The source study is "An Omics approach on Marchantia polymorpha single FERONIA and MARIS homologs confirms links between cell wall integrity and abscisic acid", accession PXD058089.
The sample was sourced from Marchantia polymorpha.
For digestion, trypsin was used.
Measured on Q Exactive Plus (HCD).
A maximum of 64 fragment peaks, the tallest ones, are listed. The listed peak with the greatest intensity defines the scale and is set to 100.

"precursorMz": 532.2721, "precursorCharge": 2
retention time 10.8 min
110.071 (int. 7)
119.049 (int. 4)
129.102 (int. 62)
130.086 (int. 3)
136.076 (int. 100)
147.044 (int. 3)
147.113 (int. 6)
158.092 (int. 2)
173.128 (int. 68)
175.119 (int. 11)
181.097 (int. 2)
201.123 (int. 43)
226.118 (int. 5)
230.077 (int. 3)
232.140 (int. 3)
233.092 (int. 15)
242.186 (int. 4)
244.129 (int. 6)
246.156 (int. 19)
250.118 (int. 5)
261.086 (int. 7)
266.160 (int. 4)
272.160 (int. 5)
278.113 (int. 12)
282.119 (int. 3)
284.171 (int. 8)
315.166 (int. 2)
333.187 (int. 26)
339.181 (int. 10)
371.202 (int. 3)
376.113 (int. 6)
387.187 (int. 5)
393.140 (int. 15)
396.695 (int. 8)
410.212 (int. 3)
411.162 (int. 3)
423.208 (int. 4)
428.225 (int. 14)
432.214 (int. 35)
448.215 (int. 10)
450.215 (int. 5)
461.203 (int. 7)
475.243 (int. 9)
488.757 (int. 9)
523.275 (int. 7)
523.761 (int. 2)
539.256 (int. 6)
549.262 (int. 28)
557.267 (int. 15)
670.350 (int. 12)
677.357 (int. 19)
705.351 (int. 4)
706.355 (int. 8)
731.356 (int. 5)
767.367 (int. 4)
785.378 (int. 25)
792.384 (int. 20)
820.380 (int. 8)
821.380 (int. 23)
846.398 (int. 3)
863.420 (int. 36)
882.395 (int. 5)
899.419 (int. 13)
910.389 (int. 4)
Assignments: 175.119 = y1 +R; 232.140 = y2 +G; 333.187 = y3 +T; 448.215 = y4 +D; 549.262 = y5 +T; 677.357 = y6 +K; 339.181 = y6²⁺; 792.384 = y7 +D; 396.695 = y7²⁺; 863.420 = y8 +A; 432.214 = y8²⁺; 488.757 = y9²⁺ +L; 201.123 = b2 +SL; 272.160 = b3 +A; 387.187 = b4 +D; 731.356 = b7 +KTD; 158.092 = y1-NH3; 846.398 = y8-NH3; 423.208 = y8-H2O²⁺; 173.128 = a2; 523.761 = precursor-NH3²⁺; 244.129 = internal DK; 315.166 = internal ADK
Match: SLADKTDTGR
Match confidence: 0.99
Mods: none
Molecular formula: C42H74N14O18
Monoisotopic mass: 1062.5306 Da
Mass error: -0.8 ppm
Share of listed intensity explained: 43%
Bond coverage: 9 of 9
Protein: Anion-transporting ATPase-like domain-containing protein (Mp_7g02840, A0AAF6BVI3)
Species: Marchantia polymorpha
Measured neutral mass: 1062.530 Da
Probable second peptide in the scan: YNDLEGSHK (2+, m/z 531.75): 147.113 = y1; 278.113 = b2; 284.171 = y2; 371.202 = y3; 393.140 = b3; 428.225 = y4; 557.267 = y5; 670.350 = y6; 785.378 = y7; 899.419 = y8